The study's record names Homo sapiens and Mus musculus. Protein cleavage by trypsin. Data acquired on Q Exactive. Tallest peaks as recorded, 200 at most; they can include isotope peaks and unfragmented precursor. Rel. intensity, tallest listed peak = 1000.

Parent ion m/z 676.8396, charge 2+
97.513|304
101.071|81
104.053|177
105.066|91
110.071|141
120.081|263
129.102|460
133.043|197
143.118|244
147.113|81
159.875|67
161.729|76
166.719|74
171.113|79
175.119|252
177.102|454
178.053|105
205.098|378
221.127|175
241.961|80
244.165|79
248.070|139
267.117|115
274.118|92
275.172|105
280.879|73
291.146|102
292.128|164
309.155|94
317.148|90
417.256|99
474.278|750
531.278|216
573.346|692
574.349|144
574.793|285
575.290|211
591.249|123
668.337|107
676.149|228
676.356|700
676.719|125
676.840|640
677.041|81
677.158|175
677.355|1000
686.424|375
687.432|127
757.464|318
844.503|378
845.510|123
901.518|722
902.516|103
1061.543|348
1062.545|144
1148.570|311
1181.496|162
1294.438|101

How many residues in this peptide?
14 residues.

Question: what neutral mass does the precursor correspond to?
It comes to 1351.665 Da, via (m/z − 1.00728) × 2.

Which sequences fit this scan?
GFSC[Carbamidomethyl]GSAIVGGGKR
Confidence: very high, 99%

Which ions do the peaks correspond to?
120.081: Imm-F
133.043: Imm-C(cam)
175.119: y1
177.102: a2
205.098: b2
248.070: int SC[Carbamidomethyl]
274.118: b3-H2O
292.128: b3
417.256: y4
474.278: y5
531.278: y11^2
573.346: y6
574.349: y6 13C
574.793: y12^2
575.290: y12^2 13C
676.840: p^2
686.424: y7
687.432: y7 13C
757.464: y8
844.503: y9
845.510: y9 13C
901.518: y10
902.516: y10 13C
1061.543: y11
1062.545: y11 13C
1148.570: y12

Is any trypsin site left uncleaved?
1 (after K13).

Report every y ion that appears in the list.
y1, y4, y5, y6, y7, y8, y9, y10, y11 and y12.